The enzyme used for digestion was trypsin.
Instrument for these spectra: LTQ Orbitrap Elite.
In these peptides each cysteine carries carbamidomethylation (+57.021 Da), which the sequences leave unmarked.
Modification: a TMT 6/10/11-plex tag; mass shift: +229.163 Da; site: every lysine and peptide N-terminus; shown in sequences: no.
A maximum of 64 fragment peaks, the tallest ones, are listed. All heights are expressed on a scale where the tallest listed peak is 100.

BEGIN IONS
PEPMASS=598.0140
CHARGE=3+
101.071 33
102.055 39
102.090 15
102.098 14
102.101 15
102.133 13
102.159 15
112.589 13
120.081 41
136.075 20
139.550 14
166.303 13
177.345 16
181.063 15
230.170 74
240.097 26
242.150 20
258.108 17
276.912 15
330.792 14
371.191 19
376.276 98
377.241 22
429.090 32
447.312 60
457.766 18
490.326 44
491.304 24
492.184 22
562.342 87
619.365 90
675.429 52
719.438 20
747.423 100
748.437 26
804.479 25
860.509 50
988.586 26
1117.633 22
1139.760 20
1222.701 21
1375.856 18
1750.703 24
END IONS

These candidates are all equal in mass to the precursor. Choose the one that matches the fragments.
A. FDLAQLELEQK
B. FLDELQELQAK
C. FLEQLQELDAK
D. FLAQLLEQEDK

Answer: C
Ion matches (b and y): 3 for A, 4 for B, 11 for C and 4 for D.

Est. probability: 0.99
What each peak is: b4 = 747.423 | y1 = 376.276 | b3 = 619.365 | y3 = 562.342 | intact tag = 230.170 | y2 = 447.312 | y4 = 675.429 | b5 = 860.509 | b2 = 490.326 | Imm-F = 120.081 | Imm-E = 102.055 | Imm-Q = 101.071 | b6 = 988.586 | internal EQ-18 = 240.097 | y5 = 804.479 | b1 = 377.241 | internal QL = 242.150 | internal LEQ = 371.191 | y6-18(2+) = 457.766 | internal EQ = 258.108